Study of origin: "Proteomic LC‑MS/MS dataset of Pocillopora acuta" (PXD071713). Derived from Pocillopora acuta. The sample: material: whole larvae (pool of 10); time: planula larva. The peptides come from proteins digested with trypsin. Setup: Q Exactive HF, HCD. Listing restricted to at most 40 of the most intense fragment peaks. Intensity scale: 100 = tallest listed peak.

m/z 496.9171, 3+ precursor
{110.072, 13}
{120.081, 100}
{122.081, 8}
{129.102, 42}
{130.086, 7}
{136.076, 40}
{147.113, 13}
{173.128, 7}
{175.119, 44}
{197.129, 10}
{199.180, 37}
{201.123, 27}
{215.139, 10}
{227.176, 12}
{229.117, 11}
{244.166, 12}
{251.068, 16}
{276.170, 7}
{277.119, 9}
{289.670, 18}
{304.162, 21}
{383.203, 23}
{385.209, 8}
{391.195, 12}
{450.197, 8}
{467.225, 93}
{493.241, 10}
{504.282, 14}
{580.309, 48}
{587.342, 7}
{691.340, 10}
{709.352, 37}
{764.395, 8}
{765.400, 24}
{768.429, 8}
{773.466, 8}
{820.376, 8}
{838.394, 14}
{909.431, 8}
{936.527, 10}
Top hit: FKDIFEEIYER
Estimated probability: 99%
Modified residues: none | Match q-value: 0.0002 | Measured neutral mass: 1487.729 Da | Stretches of unproven order: F1-K2
Labelled peaks: imm(F) at 120.081 | imm(Y) at 136.076 | y1 at 175.119 | internal DI-CO at 201.123 | internal DI at 229.117 | b2 at 276.170 | internal FE at 277.119 | y2 at 304.162 | b3 at 391.195 | y3-NH3 at 450.197 | y3 at 467.225 | y7^2+ at 493.241 | b4 at 504.282 | y4 at 580.309 | y5-H2O at 691.340 | y5 at 709.352 | y6-H2O at 820.376 | y6 at 838.394 | b7 at 909.431